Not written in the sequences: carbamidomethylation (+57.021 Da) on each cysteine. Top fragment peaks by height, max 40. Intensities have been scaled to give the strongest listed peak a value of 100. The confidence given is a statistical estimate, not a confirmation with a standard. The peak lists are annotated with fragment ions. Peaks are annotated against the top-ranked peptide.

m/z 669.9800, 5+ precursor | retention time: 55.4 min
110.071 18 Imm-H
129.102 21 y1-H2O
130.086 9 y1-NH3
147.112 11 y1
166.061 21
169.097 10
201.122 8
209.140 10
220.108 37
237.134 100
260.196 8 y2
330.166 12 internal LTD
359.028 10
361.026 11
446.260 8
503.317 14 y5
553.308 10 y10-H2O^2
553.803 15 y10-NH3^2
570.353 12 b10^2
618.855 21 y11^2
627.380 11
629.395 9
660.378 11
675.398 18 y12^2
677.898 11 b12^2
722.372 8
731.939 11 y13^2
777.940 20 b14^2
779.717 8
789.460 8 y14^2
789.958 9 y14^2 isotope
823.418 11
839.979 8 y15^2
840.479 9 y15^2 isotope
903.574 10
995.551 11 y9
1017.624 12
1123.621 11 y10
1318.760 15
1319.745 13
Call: LQ[Deamidated]QLFLKAPVNTAELTDLLIQQNHIGSVIK
Conf.: toss-up, 40%
Alternative assignments: LQQLFLKAPVN[Deamidated]TAELTDLLIQQNHIGSVIK (long shot, 25%); LQQ[Deamidated]LFLKAPVNTAELTDLLIQQNHIGSVIK (long shot, 25%)
The fragments leave the site open.
Source protein: BRCA2 and CDKN1A-interacting protein (BCCIP, Q9P287)
Position in protein: 78-107
Precursor neutral mass: 3344.864 Da

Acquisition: Biological source: Homo sapiens. Fragmentation type: HCD.